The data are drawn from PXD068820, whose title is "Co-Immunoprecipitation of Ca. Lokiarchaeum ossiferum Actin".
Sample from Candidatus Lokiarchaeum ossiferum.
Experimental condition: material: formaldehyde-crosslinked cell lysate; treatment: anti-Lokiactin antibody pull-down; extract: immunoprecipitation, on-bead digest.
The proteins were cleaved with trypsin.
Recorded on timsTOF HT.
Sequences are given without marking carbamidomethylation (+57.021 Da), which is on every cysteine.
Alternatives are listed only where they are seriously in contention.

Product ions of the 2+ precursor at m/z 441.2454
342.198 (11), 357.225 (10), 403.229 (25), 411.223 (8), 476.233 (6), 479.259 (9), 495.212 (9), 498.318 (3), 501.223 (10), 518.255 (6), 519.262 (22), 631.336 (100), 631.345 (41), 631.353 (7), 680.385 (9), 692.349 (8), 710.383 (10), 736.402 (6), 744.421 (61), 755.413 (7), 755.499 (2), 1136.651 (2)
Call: HIIDEVR (0.99)
PTMs: none
Formula: C38H64N12O12
Calculated mass: 880.4767 Da
Precursor mass error: -0.5 ppm
Intensity explained: 33%
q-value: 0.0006
From protein: Isoleucine--tRNA ligase (NEF87_004628, A0ABY6HXU0)
Organism: Candidatus Lokiarchaeum
Precursor neutral mass: 880.476 Da
Residues the ladder does not order: E5-R7
Explained peaks:
* 342.20 = int(IID)
* 403.23 = y3
* 479.26 = b4
* 501.22 = y4-NH3
* 518.26 = y4
* 744.42 = y6